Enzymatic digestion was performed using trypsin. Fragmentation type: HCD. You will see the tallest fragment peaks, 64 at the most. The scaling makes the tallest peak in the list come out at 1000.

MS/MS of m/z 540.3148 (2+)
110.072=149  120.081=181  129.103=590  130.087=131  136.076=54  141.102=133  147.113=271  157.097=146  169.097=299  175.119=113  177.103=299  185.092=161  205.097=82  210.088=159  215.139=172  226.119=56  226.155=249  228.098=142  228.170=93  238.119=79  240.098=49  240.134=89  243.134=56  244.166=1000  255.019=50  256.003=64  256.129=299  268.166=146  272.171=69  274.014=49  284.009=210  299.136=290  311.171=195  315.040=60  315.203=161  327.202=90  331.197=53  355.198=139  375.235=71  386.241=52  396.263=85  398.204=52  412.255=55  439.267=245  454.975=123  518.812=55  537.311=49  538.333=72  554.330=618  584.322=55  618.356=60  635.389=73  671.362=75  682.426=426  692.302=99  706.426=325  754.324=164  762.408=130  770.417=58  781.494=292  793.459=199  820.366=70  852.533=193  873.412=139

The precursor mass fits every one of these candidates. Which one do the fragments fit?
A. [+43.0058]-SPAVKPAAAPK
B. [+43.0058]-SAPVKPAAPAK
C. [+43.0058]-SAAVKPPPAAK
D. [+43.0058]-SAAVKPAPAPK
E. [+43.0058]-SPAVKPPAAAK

The answer is A.

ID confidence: 99%
Ion assignments: 129.103 y1-H2O, 130.087 y1-NH3, 147.113 y1, 210.088 b2-H2O, 226.155 y2-H2O, 228.098 b2, 240.134 int. PAA, 244.166 y2, 268.166 int. PAV, 299.136 b3, 311.171 int. PAAA, 315.203 y3, 386.241 y4, 396.263 int. PAVK, 398.204 b4, 554.330 y6, 682.426 y7, 781.494 y8, 852.533 y9